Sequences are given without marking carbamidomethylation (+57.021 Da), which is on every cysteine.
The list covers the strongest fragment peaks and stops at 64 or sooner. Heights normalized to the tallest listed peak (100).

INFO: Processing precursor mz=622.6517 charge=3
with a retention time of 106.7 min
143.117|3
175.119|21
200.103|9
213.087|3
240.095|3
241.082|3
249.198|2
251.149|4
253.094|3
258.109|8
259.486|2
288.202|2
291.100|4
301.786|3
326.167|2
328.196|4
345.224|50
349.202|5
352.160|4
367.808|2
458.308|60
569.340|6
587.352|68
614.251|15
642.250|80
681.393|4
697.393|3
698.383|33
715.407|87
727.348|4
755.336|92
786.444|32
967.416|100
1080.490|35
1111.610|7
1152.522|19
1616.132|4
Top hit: [Formyl]-FDVDHLPDLAQELGIR (fairly confident, 90%)
Modifications: formylation on the N-terminus; Elemental formula: C83H128N22O27; Theoretical neutral mass: 1864.9319 Da; Share of listed intensity explained: 92%; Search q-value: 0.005; Source protein: Thioredoxin domain-containing protein (SMACR_04684, A0A8S8ZNI7); Protein positions: 96-111; Observed mass: 1864.933 Da; Order taken from the database: F1-D2, V3-H5, P7-D8
Fragment annotation: y1 at 175.119; int. AQ at 200.103; int. PD at 213.087; int. QE-H2O at 240.095; int. HL at 251.149; int. DH at 253.094; int. QE at 258.109; y2 at 288.202; b2 at 291.100; y3-NH3 at 328.196; y3 at 345.224; y6-H2O++ at 349.202; int. VDH at 352.160; y4 at 458.308; y5-H2O at 569.340; y5 at 587.352; b5 at 642.250; y6-H2O at 697.393; y6-NH3 at 698.383; y6 at 715.407; b6 at 755.336; y7 at 786.444; b8 at 967.416; b9 at 1080.490; y10 at 1111.610

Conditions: This sample is of Sordaria macrospora origin. Conditions of this sample: strain: R19027 (wild type); genotype: wild type; genome: PRJNA391581; material: mycelium; time: 7 days; medium: BMM liquid medium; method: trypsin digestion, pH 8. Protein digestion was performed with trypsin.